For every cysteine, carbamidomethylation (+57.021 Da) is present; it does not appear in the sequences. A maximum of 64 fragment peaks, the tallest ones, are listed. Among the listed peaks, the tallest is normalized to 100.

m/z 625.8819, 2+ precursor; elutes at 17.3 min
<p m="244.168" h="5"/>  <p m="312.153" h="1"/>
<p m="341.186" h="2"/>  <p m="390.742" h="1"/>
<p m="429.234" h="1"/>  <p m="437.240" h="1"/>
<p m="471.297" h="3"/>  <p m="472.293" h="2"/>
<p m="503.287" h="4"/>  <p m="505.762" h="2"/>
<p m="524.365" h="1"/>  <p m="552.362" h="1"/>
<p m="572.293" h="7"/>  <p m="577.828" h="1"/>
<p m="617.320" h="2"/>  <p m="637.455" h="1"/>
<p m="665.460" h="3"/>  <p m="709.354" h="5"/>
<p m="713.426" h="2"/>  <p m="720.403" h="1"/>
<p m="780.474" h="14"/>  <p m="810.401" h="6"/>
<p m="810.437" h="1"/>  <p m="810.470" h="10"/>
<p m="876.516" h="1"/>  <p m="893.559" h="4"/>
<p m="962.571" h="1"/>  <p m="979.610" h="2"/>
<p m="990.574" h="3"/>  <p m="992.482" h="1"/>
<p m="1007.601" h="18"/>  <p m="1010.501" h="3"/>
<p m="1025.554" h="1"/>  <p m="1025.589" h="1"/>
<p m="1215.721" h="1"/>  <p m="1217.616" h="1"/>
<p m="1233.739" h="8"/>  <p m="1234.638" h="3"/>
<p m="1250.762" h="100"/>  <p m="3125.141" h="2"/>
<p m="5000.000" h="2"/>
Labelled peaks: 244.17 [y2]; 471.30 [y4]; 552.36 [b5]; 780.47 [b7]; 390.74 [b7(2+)]; 893.56 [b8]; 1007.60 [b9]; 341.19 [y3-NH3]; 990.57 [b9-NH3]; 524.37 [a5]; 979.61 [a9]; 1250.76 [precursor]
Ranked matches: {"RKPVAIDLNPK": "90%"}
Modified residues: none; Monoisotopic mass: 1249.7507 Da; Precursor error: -1.1 ppm; Share of listed intensity explained: 67%; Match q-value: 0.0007; Observed mass: 1249.749 Da; Order not shown by the fragments: R1-A5, I6-D7, P10-K11

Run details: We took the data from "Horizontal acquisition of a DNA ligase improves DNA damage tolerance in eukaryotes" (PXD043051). Species sampled: Adineta vaga. The sample: material: whole animal soluble protein extract. Protease used: trypsin. Measurements were performed with timsTOF Pro as the instrument.